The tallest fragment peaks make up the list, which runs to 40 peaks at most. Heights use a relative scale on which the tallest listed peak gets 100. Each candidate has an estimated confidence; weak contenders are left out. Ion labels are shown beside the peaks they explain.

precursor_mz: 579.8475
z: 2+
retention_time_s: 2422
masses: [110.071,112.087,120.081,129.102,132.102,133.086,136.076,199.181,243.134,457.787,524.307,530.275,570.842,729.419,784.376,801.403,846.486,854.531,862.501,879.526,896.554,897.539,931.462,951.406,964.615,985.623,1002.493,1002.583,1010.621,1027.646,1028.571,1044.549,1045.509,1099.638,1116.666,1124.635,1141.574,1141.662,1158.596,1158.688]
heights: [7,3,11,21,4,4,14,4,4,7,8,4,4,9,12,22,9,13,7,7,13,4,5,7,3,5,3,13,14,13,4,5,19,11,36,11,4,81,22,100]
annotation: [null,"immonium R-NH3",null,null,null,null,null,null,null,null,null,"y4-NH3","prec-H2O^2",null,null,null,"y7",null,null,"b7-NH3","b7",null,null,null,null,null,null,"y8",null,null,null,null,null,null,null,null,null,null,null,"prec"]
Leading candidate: RRSVLQRIM
P(correct): 0.90
PTMs: none | Elemental formula: C48H91N19O12S | Calculated mass: 1157.6815 Da | Precursor error: -0.9 ppm | Matched intensity: 28% | Cleavages seen: 3 of 8 | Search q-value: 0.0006 | From protein: Guanine nucleotide-binding protein-like 3-like protein (GNL3L, Q9NVN8) | Taxon: Homo sapiens | Observed mass: 1157.680 Da

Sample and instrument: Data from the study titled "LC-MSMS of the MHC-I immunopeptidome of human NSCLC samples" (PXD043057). Sample from Homo sapiens. Recorded for this sample: material: lung tumor tissue; clinical group: non-small cell lung carcinoma; extract: MHC class I immunoprecipitation (W6/32), eluted peptides. Peptides analyzed as is, no protease digest. These spectra were measured on orbitrap.